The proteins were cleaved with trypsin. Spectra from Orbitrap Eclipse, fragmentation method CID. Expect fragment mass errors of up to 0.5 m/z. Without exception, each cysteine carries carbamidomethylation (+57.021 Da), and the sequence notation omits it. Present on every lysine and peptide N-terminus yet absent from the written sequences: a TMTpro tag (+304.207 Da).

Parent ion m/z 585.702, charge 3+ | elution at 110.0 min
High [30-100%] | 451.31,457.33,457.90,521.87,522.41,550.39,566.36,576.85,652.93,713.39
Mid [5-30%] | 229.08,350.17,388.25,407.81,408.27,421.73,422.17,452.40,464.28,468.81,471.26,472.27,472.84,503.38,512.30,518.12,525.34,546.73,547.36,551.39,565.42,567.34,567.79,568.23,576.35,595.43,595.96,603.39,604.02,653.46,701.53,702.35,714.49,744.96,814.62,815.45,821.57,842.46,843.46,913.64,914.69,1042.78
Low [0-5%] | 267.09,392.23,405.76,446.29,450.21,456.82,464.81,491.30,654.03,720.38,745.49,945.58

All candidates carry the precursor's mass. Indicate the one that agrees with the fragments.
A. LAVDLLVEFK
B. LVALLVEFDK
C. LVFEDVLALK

Answer: B
Count of matched b and y ions: 1 for A, 10 for B and 2 for C.

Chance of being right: 0.99
Explained peaks: 521.87 is b7(2+); 457.33 is b6(2+); 451.31 is y1; 566.36 is y2; 713.39 is y3; 652.93 is b9(2+); 407.81 is b5(2+); 567.34 is y2 13C; 814.62 is b5; 842.46 is y4; 701.53 is b4; 913.64 is b6; 452.40 is y1 13C; 714.49 is y3 13C; 595.43 is b8(2+); 471.26 is y5(2+); 815.45 is b5 13C; 702.35 is b4 13C; 843.46 is y4 13C; 1042.78 is b7; 421.73 is y4(2+); 914.69 is b6 13C